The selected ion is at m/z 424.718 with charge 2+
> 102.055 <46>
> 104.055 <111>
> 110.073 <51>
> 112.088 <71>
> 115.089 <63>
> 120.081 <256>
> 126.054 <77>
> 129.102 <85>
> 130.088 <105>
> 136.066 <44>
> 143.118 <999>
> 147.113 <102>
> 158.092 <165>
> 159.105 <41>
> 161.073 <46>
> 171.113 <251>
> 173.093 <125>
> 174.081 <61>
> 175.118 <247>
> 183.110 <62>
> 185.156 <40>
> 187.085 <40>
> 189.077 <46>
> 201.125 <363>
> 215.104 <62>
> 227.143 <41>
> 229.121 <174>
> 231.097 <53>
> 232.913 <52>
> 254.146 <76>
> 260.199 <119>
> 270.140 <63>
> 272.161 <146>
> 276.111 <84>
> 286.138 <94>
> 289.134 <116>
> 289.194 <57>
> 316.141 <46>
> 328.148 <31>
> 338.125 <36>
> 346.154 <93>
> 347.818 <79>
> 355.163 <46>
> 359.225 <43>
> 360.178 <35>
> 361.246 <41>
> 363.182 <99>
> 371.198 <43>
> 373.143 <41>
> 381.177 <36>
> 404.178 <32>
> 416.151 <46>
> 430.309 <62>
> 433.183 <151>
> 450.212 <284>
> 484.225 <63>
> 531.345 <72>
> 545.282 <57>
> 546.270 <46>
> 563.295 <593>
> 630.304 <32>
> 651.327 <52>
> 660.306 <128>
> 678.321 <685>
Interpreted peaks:
- 175.118: y1 +R
- 363.182: y3 +GM
- 450.212: y4 +S
- 563.295: y5 +L
- 678.321: y6 +D
- 171.113: b2 +AV
- 286.138: b3 +D
- 158.092: y1-NH3
- 289.134: y2-NH3
- 346.154: y3-NH3
- 433.183: y4-NH3
- 545.282: y5-H2O
- 546.270: y5-NH3
- 660.306: y6-H2O
- 143.118: a2
- 201.125: LS internal
- 215.104: VD internal
- 104.055: imm(M)
- 112.088: imm(R-NH3)
ID: AVDLSGMR (prob. 99%)
Elemental formula: C34H61N11O12S; Monoisotopic mass: 847.4222 Da; Matched intensity: 61%; Bonds covered: 5 of 7; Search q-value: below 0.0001; Protein match: Predicted phosphoribosyltransferases (Cgl1468, Q8NQG7); Position in protein: 83-90; Observed mass: 847.421 Da

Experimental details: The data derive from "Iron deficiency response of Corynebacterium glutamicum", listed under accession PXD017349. Taxon: Corynebacterium glutamicum ATCC 13032. Enzymatic digestion was performed using trypsin. Instrument of acquisition: TripleTOF 6600.